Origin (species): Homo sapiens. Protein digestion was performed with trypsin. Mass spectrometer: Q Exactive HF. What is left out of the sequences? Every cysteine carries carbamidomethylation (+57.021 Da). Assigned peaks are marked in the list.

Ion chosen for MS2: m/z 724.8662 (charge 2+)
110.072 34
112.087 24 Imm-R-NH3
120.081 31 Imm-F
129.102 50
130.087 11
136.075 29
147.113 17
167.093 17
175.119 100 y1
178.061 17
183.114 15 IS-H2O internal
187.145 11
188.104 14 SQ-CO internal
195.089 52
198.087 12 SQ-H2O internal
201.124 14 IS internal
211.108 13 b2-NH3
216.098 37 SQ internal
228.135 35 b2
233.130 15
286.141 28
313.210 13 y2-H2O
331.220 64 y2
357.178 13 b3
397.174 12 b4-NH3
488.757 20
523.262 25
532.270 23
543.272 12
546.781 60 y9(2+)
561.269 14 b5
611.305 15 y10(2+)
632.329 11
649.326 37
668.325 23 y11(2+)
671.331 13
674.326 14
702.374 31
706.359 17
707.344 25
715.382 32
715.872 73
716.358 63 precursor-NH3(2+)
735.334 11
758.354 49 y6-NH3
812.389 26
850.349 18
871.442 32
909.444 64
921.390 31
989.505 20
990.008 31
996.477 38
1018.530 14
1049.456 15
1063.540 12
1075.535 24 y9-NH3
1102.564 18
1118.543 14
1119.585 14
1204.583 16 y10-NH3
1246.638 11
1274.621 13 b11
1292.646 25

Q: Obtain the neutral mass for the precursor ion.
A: The neutral mass is 1447.718 Da, from (m/z − 1.00728) × 2.

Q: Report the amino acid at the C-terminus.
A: Arginine (R)

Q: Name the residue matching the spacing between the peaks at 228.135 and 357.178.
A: The two peaks differ by 129.043; this matches glutamate (E), residue mass 129.043.

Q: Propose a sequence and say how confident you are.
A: LNEGFISQNDRR (99%)

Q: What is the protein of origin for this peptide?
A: Inositol 1,4,5-trisphosphate-gated calcium channel ITPR3 (ITPR3, Q14573), residues 459 to 470.

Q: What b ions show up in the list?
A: b2, b3, b5 and b11.

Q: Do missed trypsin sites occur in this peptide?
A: The missed-cleavage count is 1, with no cut after R11.